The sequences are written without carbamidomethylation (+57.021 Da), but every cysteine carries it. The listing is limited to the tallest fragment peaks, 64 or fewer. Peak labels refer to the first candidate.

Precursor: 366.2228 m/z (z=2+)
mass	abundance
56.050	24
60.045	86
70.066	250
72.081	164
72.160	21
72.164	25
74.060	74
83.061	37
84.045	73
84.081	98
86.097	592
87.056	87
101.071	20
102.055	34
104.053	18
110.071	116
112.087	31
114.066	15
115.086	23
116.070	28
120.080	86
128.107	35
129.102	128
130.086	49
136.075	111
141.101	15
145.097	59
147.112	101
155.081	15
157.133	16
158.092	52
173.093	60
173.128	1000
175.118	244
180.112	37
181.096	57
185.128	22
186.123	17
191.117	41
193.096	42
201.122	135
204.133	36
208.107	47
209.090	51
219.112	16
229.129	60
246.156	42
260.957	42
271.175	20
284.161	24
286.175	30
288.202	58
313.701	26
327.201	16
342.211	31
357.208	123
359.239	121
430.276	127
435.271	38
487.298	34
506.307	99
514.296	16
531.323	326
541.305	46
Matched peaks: 175.118: y1, 246.156: y2, 359.239: y3, 430.276: y4, 531.323: y5, 201.122: b2, 158.092: y1-NH3, 229.129: y2-NH3, 342.211: y3-NH3, 514.296: y5-NH3, 313.701: y6-H2O++, 284.161: b3-H2O, 60.045: a1, 173.128: a2, 145.097: internal-TA-CO, 155.081: internal-TA-H2O, 157.133: internal-AL-CO, 173.093: internal-TA, 185.128: internal-AL, 286.175: internal-LTA, 74.060: imm T, 86.097: imm L/I, 112.087: imm R-NH3
Suggested sequence: SLTALAR
Probability: 99%
Mods: none
Chemical formula: C31H58N10O10
Precursor error: -3.7 ppm
Share of listed intensity explained: 57%
Bond coverage: 5 of 6
From protein: DNA polymerase III subunit gamma/tau (dnaX, A0A0K2G706)
Protein's organism: Nitrospira moscoviensis
Measured neutral mass: 730.431 Da

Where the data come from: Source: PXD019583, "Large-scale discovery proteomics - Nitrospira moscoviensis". The material is from Nitrospira moscoviensis. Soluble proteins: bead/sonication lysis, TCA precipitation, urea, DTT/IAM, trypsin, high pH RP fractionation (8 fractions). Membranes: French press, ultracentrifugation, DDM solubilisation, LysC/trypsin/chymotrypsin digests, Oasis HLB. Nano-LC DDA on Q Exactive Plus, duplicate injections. Sample conditions: run type: fraction series; strain: M-1; genome: NZ_CP011801.1; material: cells; medium: NOB mineral salts medium with nitrite; setting: membrane bioreactor, steady state; extract: soluble protein fraction, high pH reversed-phase fractionated; fraction: high pH fraction 3. Digestion: trypsin.